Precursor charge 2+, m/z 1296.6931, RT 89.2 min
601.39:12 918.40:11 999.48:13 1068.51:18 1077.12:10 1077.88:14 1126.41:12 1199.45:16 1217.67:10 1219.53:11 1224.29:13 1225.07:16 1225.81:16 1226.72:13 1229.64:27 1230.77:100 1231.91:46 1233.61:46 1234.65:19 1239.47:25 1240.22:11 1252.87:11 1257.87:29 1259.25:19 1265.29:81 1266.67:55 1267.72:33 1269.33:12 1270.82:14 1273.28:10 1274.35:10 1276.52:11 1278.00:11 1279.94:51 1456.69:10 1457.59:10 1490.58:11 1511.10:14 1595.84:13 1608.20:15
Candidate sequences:
- [TMT6plex]-LPNNSSRPST[Phospho]PTINVLESK[TMT6plex] (confidence 35%)
- [TMT6plex]-LPNNSS[Phospho]RPSTPTINVLESK[TMT6plex] (confidence 10%)
- [TMT6plex]-LPNNS[Phospho]SRPSTPTINVLESK[TMT6plex] (confidence 10%)
- none of these (confidence 45%)
Precursor neutral mass: 2591.372 Da
Assignments (top candidate): 918.40 -> y6, 1229.64 -> y9

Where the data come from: Organism of origin: Homo sapiens. The protease used was trypsin. MS/MS on Orbitrap Fusion Lumos, fragmentation by CID. Expect fragment mass errors of up to 0.5 m/z.